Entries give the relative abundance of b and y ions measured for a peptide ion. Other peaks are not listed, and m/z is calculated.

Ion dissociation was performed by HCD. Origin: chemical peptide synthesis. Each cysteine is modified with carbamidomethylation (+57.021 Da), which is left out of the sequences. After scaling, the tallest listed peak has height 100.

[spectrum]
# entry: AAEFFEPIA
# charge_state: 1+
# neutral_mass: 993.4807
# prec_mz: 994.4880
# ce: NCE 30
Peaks
    143.081 ... 22 = b2
    203.139 ... 24 = y2
    272.124 ... 61 = b3
    300.192 ... 100 = y3
    419.193 ... 48 = b4
    429.234 ... 10 = y4
    566.261 ... 21 = b5
    695.304 ... 12 = b6
    792.356 ... 3 = b7

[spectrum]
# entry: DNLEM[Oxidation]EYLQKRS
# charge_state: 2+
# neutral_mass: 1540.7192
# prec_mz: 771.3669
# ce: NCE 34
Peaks
    230.077 ... 100 = b2
    262.151 ... 15 = y2
    343.161 ... 23 = b3
    390.246 ... 16 = y3
    397.730 ... 2 = y6^2
    462.251 ... 1 = y7^2
    472.204 ... 8 = b4
    518.305 ... 22 = y4
    535.769 ... 8 = y8^2
    600.290 ... 9 = y9^2
    619.239 ... 2 = b5
    631.389 ... 23 = y5
    656.832 ... 8 = y10^2
    713.853 ... 4 = y11^2
    718.846 ... 2 = b11^2
    748.282 ... 2 = b6
    794.452 ... 24 = y6
    923.495 ... 20 = y7
    1070.530 ... 10 = y8
    1199.573 ... 7 = y9

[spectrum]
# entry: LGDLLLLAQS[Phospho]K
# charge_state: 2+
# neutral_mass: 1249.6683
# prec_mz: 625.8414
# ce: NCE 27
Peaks
    147.113 ... 4 = y1
    171.113 ... 9 = b2
    286.140 ... 58 = b3
    314.111 ... 4 = y2
    399.224 ... 42 = b4
    426.733 ... 2 = y7^2
    442.170 ... 4 = y3
    512.308 ... 39 = b5
    513.207 ... 35 = y4
    625.392 ... 26 = b6
    626.291 ... 100 = y5
    738.476 ... 6 = b7
    739.375 ... 74 = y6
    809.513 ... 3 = b8
    852.459 ... 47 = y7
    965.543 ... 10 = y8
    1080.570 ... 10 = y9
    1137.592 ... 15 = y10

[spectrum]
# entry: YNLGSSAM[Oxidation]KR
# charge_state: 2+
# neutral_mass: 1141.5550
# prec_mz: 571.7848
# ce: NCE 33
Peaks
    175.119 ... 9 = y1
    278.114 ... 100 = b2
    303.214 ... 5 = y2
    348.179 ... 3 = y6^2
    376.690 ... 9 = y7^2
    391.198 ... 8 = b3
    433.232 ... 34 = y8^2
    448.219 ... 2 = b4
    450.249 ... 3 = y3
    490.253 ... 20 = y9^2
    521.286 ... 5 = y4
    608.318 ... 12 = y5
    695.350 ... 17 = y6
    752.372 ... 63 = y7
    865.456 ... 30 = y8
    979.499 ... 4 = y9

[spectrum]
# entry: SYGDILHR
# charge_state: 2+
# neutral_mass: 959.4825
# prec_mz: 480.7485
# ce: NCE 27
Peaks
    175.119 ... 6 = y1
    251.103 ... 18 = b2
    308.124 ... 4 = b3
    312.178 ... 10 = y2
    327.190 ... 1 = y5^2
    355.701 ... 14 = y6^2
    423.151 ... 7 = b4
    425.262 ... 15 = y3
    437.233 ... 14 = y7^2
    536.235 ... 2 = b5
    538.346 ... 18 = y4
    653.373 ... 10 = y5
    710.394 ... 100 = y6
    786.378 ... 2 = b7
    873.458 ... 2 = y7

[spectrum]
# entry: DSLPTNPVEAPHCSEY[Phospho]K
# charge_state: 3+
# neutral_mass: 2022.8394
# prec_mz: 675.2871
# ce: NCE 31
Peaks
    147.113 ... 14 = y1
    203.066 ... 24 = b2
    316.150 ... 4 = b3
    390.142 ... 16 = y2
    452.157 ... 3 = y6^2
    500.683 ... 3 = y7^2
    536.202 ... 5 = y8^2
    606.217 ... 5 = y4
    650.257 ... 4 = y10^2
    698.784 ... 100 = y11^2
    755.805 ... 37 = y12^2
    766.248 ... 5 = y5
    806.329 ... 25 = y13^2
    854.855 ... 60 = y14^2
    903.307 ... 9 = y6
    1000.359 ... 48 = y7
    1071.396 ... 27 = y8
    1200.439 ... 15 = y9
    1396.560 ... 23 = y11

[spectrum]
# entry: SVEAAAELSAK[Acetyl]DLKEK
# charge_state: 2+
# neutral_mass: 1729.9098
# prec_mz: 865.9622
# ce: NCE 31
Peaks
    147.113 ... 6 = y1
    187.108 ... 61 = b2
    276.155 ... 12 = y2
    316.150 ... 52 = b3
    387.187 ... 42 = b4
    404.250 ... 16 = y3
    458.225 ... 26 = b5
    517.334 ... 25 = y4
    529.262 ... 12 = b6
    537.314 ... 6 = y9^2
    601.835 ... 3 = y10^2
    632.361 ... 21 = y5
    637.354 ... 13 = y11^2
    658.304 ... 17 = b7
    672.872 ... 17 = y12^2
    708.391 ... 21 = y13^2
    771.388 ... 6 = b8
    772.912 ... 36 = y14^2
    802.467 ... 23 = y6
    822.446 ... 2 = y15^2
    873.504 ... 34 = y7
    960.536 ... 100 = y8
    1073.620 ... 71 = y9
    1202.663 ... 77 = y10
    1273.700 ... 97 = y11
    1344.737 ... 48 = y12
    1415.774 ... 30 = y13
    1544.817 ... 14 = y14

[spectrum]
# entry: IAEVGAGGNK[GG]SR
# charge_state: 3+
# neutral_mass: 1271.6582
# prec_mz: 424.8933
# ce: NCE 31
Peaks
    175.119 ... 7 = y1
    185.128 ... 35 = b2
    262.151 ... 21 = y2
    309.670 ... 8 = y4^2
    314.171 ... 11 = b3
    338.180 ... 13 = y5^2
    366.691 ... 22 = y6^2
    402.210 ... 23 = y7^2
    430.720 ... 26 = y8^2
    470.261 ... 3 = b5
    480.254 ... 24 = y9^2
    504.289 ... 14 = y3
    544.776 ... 1 = y10^2
    580.294 ... 5 = y11^2
    618.332 ... 17 = y4
    675.353 ... 27 = y5
    732.375 ... 90 = y6
    803.412 ... 28 = y7
    860.433 ... 100 = y8
    959.502 ... 14 = y9

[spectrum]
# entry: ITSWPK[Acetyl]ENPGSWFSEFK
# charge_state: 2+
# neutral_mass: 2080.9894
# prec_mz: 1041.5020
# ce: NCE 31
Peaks
    147.113 ... 7 = y1
    215.139 ... 15 = b2
    294.181 ... 21 = y2
    302.171 ... 6 = b3
    423.224 ... 2 = y3
    510.256 ... 17 = y4
    657.324 ... 19 = y5
    749.354 ... 2 = y12^2
    797.880 ... 96 = y13^2
    843.404 ... 15 = y6
    890.920 ... 13 = y14^2
    930.436 ... 9 = y7
    987.457 ... 8 = y8
    1084.510 ... 100 = y9
    1198.553 ... 35 = y10
    1327.595 ... 28 = y11
    1497.701 ... 11 = y12
    1594.754 ... 83 = y13

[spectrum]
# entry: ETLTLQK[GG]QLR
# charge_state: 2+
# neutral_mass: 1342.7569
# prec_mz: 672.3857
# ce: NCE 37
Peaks
    175.119 ... 31 = y1
    231.098 ... 24 = b2
    288.203 ... 15 = y2
    344.182 ... 5 = b3
    393.733 ... 1 = y5^2
    416.262 ... 24 = y3
    445.229 ... 4 = b4
    450.275 ... 5 = y6^2
    500.799 ... 1 = y7^2
    585.330 ... 2 = b9^2
    658.399 ... 57 = y4
    786.458 ... 100 = y5
    899.542 ... 88 = y6
    1000.590 ... 98 = y7
    1113.674 ... 27 = y8
    1214.722 ... 1 = y9

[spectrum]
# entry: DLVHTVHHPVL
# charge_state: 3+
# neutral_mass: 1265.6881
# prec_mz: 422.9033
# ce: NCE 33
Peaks
    132.102 ... 100 = y1
    229.118 ... 62 = b2
    231.170 ... 10 = y2
    283.650 ... 2 = b5^2
    328.187 ... 3 = b3
    328.223 ... 38 = y3
    333.184 ... 3 = b6^2
    401.714 ... 4 = b7^2
    465.246 ... 8 = b4
    465.282 ... 5 = y4
    470.243 ... 48 = b8^2
    518.770 ... 10 = b9^2
    519.796 ... 14 = y9^2
    566.293 ... 16 = b5
    568.304 ... 5 = b10^2
    602.341 ... 5 = y5
    665.362 ... 13 = b6
    701.409 ... 2 = y6
    802.421 ... 38 = b7
    939.480 ... 8 = b8

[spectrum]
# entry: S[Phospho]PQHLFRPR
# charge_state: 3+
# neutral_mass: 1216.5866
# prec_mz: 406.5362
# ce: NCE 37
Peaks
    136.589 ... 3 = y2^2
    175.119 ... 37 = y1
    214.640 ... 4 = y3^2
    265.058 ... 1 = b2
    272.172 ... 49 = y2
    288.174 ... 19 = y4^2
    344.716 ... 39 = y5^2
    413.246 ... 100 = y6^2
    428.273 ... 4 = y3
    477.275 ... 27 = y7^2
    525.801 ... 14 = y8^2
    575.341 ... 24 = y4
    688.425 ... 24 = y5
    825.484 ... 4 = y6

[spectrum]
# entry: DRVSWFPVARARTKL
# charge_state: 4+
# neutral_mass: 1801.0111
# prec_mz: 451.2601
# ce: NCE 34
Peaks
    132.102 ... 2 = y1
    272.135 ... 3 = b2
    337.886 ... 6 = y9^3
    371.204 ... 3 = b3
    408.264 ... 2 = y7^2
    457.798 ... 8 = y8^2
    458.236 ... 12 = b4
    506.325 ... 100 = y9^2
    579.859 ... 11 = y10^2
    644.315 ... 20 = b5
    672.899 ... 1 = y11^2
    791.383 ... 2 = b6

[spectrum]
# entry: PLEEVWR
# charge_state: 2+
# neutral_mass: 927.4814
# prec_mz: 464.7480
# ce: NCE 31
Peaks
    175.119 ... 20 = y1
    211.144 ... 26 = b2
    340.187 ... 6 = b3
    361.198 ... 8 = y2
    460.267 ... 14 = y3
    469.229 ... 4 = b4
    568.298 ... 2 = b5
    589.309 ... 27 = y4
    718.352 ... 100 = y5
    831.436 ... 65 = y6